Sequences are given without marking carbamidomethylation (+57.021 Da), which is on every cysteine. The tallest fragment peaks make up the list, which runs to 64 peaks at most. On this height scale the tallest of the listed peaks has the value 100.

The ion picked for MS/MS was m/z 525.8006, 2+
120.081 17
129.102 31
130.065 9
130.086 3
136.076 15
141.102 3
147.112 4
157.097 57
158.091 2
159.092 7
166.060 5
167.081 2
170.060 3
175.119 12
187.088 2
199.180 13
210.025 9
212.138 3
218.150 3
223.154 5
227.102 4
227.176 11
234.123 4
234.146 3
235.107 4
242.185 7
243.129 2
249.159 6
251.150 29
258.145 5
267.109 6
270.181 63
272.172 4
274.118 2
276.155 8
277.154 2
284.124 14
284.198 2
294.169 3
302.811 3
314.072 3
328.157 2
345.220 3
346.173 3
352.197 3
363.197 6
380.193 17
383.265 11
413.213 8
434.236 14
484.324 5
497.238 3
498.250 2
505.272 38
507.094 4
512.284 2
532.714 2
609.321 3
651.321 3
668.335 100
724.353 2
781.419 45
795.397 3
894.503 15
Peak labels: [(120.081, "imm. F"), (129.102, "a1"), (157.097, "b1"), (158.091, "y1-17"), (175.119, "y1"), (199.180, "internal LL-28"), (227.176, "internal LL"), (235.107, "internal FS"), (242.185, "a2"), (270.181, "b2"), (383.265, "b3"), (668.335, "y6"), (781.419, "y7"), (894.503, "y8")]
Interpretation: [Carbamyl]-ILLTFSTGR (90%)
Mods: carbamylation on the N-terminus
Elemental formula: C47H79N13O14
Calculated monoisotopic mass: 1049.5869 Da
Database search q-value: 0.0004
Source protein: Matrix metalloproteinase-16 (MMP16, P51512)
Organism: Homo sapiens
Observed mass: 1049.587 Da
Residues the ladder does not order: T4-G8

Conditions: Sample origin: Homo sapiens. Serum diluted in 8 M urea, reduced (DTT), alkylated (IAA), trypsin digested, SepPak desalted; 500 ng on EASY-nLC 1200 with 40 cm C18 column, Q Exactive HF, data-dependent top-15 HCD. Experimental condition: material: cord blood serum; clinical group: HLA-conferred type 1 diabetes risk; time: birth. Proteins were subjected to digestion with trypsin. Spectra from Q Exactive HF, fragmentation method HCD.